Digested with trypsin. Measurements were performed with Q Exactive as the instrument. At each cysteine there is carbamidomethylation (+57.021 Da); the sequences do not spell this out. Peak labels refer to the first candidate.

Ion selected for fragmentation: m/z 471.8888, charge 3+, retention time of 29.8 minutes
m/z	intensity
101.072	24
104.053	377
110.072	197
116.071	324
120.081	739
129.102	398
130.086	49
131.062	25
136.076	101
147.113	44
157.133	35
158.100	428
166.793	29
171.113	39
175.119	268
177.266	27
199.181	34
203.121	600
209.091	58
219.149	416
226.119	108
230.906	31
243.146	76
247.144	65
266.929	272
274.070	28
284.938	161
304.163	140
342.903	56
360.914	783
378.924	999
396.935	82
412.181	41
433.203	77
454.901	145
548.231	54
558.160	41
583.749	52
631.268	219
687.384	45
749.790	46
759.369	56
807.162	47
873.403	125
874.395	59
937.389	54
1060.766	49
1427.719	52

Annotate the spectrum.
  175.119 y1 +R
  304.163 y2 +E
  433.203 y3 +E
  548.231 y4 +D
  412.181 y6++ +KM(+15.99)
  937.389 y7 +N
  631.268 y5-CH4SO
  873.403 y7-CH4SO
  203.121 a2
  104.053 imm(M)
  120.081 imm(F)

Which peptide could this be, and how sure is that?
MVFVNKM(+15.99)DEER
Match probability: 99%

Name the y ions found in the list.
y1, y2, y3, y4, y6 and y7.

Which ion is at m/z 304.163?
The peak at m/z 304.163 belongs to y2, i.e. the last 2 residues (ER), charge 1+.

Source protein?
Elongation factor G (fusA, A0A0B7GUM4, Treponema phagedenis), residues 129 to 139.